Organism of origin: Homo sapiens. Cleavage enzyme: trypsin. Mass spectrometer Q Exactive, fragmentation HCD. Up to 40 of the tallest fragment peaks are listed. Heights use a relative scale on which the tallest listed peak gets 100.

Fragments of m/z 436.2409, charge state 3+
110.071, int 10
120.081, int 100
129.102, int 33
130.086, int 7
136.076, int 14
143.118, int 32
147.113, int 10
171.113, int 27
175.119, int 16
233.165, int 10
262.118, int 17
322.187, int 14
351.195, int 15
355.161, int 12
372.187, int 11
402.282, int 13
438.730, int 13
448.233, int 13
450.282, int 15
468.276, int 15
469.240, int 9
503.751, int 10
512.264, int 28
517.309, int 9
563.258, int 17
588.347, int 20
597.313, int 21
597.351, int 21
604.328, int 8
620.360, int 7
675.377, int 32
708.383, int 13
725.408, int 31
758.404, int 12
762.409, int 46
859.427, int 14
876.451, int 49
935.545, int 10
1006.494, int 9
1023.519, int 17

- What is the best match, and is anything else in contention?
  * IGLFNSSADRVK	99%

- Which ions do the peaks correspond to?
  y1 147.11; y3 402.28; y4 517.31; y5 588.35; y6 675.38; y7 762.41; y8 876.45; y8++ 438.73; y9 1023.52; y9++ 512.26; y11++ 597.31; b2 171.11; y1-H2O 129.10; y1-NH3 130.09; y8-NH3 859.43; y9-NH3 1006.49; y9-NH3++ 503.75; a2 143.12; int(FN) 262.12; immonium F 120.08

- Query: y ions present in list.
  y1, y3, y4, y5, y6, y7, y8, y9 and y11.

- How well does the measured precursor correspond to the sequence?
  Using the theoretical m/z of 436.2420, one obtains an error of -2.5 ppm.

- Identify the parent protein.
  Glycogen [starch] synthase, muscle (GYS1, P13807), residues 463 to 474.

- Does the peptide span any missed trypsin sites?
  The number of missed sites is 1: after R10.